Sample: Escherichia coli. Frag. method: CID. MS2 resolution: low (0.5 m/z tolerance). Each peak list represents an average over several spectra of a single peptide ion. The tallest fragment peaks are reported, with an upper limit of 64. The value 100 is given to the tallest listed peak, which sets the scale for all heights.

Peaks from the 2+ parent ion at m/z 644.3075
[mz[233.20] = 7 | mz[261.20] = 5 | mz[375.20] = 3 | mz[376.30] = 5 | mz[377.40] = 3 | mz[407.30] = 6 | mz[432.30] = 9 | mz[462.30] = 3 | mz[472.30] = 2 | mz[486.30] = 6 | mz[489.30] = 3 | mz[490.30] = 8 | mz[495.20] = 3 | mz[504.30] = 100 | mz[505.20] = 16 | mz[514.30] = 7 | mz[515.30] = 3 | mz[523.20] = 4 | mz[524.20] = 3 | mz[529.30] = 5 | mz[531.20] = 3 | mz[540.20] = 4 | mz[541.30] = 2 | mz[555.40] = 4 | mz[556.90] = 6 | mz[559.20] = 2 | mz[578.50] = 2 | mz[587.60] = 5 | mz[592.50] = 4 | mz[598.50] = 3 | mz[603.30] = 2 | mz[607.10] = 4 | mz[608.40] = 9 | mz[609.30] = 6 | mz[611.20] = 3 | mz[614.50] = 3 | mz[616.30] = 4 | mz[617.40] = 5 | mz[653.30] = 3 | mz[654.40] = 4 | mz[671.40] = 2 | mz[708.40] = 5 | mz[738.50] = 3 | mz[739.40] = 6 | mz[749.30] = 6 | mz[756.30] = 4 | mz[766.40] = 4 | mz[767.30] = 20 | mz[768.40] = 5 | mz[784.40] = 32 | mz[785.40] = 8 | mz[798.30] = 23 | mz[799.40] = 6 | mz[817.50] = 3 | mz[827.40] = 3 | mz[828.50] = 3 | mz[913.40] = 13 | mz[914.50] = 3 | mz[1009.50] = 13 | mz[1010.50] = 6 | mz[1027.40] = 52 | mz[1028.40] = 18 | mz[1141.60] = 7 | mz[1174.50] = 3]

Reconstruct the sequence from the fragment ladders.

For the precursor at m/z 644.3075 in charge state 2+, the neutral mass is 1286.600 Da.

Stepping through the y ions from the C-terminus, beginning from water plus a proton (19.018):
y? 407.30: +388.28 = a gap (residues unknown)
y? 504.30: +97.00 = P
y? 798.30: +294.00 = a mass that would fit F + F, or F + M(+15.99), or M + Y, or M(+15.99) + M(+15.99)
y? 913.40: +115.10 = D
y? 1027.40: +114.00 = N
y? 1174.50: +147.10 = F
From the final y ion to the whole peptide (MH+): 113.11 = L/I

b-ion series, N-terminus onward, starting at 1.007 (a proton):
b2 261.20: +260.19 = a mass that would fit E + M, or F + L/I, or L/I + M(+15.99), or P + Y
b3 375.20: +114.00 = N
b4 490.30: +115.10 = D
b5 653.30: +163.00 = Y
b6 784.40: +131.10 = M
b? 1141.60: +357.20 = a gap (residues unknown)
Interval from the last b ion to the full peptide (MH+ less H2O): 128.00 = K/Q

The complement of y 407.30 lies 260.28 from b 1141.60: a mass that would fit E + M, or F + L/I, or L/I + M(+15.99), or P + Y

Sequence with mass gaps: LFNDYMP[260.28](K/Q). Any L could be I.

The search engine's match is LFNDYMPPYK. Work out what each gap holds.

The gap of 260.28 is PY, calculated 260.116.
Peptide mass: 1286.601 Da (calculated).

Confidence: 99%
Ion assignments:
a2: 233.20
b2: 261.20
b3: 375.20
y3: 407.30
a4: 462.30
b4-H2O: 472.30
y4-H2O: 486.30
b4: 490.30
y4: 504.30
y4 M+1: 505.20
y8++: 514.30
b5: 653.30
b6-H2O: 766.40
b6-NH3: 767.30
b6-NH3 M+1: 768.40
b6: 784.40
b6 M+1: 785.40
y6: 798.30
y6 M+1: 799.40
y7: 913.40
y7 M+1: 914.50
y8-H2O: 1009.50
y8: 1027.40
y8 M+1: 1028.40
b9: 1141.60
y9: 1174.50